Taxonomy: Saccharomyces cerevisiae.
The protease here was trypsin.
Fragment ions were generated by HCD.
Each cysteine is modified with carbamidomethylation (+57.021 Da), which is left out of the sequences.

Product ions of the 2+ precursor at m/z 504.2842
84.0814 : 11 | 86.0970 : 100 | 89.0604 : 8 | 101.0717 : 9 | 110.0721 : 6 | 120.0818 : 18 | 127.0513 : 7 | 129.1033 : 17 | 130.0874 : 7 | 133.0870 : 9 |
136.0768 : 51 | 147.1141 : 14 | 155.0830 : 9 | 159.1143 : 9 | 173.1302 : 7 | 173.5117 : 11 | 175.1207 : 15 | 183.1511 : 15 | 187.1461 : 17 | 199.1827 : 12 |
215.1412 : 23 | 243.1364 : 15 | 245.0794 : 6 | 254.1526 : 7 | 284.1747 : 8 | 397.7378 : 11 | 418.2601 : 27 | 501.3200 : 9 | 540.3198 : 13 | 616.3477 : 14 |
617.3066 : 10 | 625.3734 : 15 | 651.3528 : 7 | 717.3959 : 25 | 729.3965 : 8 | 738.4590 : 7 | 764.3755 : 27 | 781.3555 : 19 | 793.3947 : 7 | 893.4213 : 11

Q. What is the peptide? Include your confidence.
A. GDPIEIVHK
Certainty: 99%

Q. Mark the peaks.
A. 84.0814 imm(K-NH3), 86.0970 imm(L/I), 110.0721 imm(H), 129.1033 y1-H2O, 130.0874 y1-NH3, 147.1141 y1, 284.1747 y2, 418.2601 y7++, 625.3734 y5, 738.4590 y6

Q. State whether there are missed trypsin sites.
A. Zero missed sites.

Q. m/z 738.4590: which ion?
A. m/z 738.4590 is identified as y6, representing the last 6 residues (IEIVHK), charge 1+.

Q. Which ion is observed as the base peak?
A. m/z: 86.0970 | Ion: imm(L/I) | Description: the immonium ion of leucine or isoleucine